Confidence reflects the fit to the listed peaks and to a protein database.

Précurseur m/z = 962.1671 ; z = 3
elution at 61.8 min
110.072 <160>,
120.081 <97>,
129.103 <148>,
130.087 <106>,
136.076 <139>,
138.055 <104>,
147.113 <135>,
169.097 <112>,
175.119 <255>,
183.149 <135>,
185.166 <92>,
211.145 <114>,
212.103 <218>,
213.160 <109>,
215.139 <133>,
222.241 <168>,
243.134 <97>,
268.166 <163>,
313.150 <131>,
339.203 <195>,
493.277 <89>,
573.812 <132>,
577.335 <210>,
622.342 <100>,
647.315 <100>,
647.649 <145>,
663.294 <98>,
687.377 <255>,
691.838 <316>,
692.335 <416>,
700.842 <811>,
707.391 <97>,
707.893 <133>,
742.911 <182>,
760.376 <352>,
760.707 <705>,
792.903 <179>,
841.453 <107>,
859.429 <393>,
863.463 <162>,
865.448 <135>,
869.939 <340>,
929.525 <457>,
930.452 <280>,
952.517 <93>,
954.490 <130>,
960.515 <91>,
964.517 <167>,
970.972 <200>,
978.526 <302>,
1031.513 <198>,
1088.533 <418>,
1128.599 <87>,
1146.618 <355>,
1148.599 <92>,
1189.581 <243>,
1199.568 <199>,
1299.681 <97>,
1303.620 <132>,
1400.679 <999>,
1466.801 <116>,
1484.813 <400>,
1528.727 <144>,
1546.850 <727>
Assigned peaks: y1+ (175.119); y6+ (687.377); y8+ (859.429); y10+ (1031.513); y11+ (1088.533); y12+ (1189.581); y13+ (1303.620); y14+ (1400.679); y14++ (700.842); y16+ (1528.727); y18++ (869.939); b2+ (243.134); b4+ (493.277); b7+ (865.448); b8+ (978.526); b10+ (1146.618); b10++ (573.812); b11++ (622.342); b13++ (707.391); b14+ (1484.813); b14++ (742.911); y14-H2O++ (691.838); y14-NH3++ (692.335); b8-H2O+ (960.515); b10-H2O+ (1128.599); b14-H2O+ (1466.801); a2+ (215.139); internal-PA (169.097); internal-LP-CO (183.149); internal-LP (211.145); internal-PN (212.103); internal-PLG (268.166); internal-PNT (313.150); internal-APLG (339.203); immonium H (110.072); b13++ 13C (707.893)
Proposed peptides:
- EILHKEDLPAPLGAPNTGTAGDAEQALR [very strong]
Chemical formula: C124H202N36O43
Backbone bonds with an ion: 16 of 27
Protein match: Kinesin light chain 3 (KLC3, Q6P597)
Species: Homo sapiens
Precursor neutral mass: 2883.479 Da

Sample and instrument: The origin of the sample is Homo sapiens. Sample conditions: material: bladder tissue; method: LC-MS/MS, Q Exactive HF. Digestion of the proteins employed trypsin. For these spectra the fragmentation method was HCD.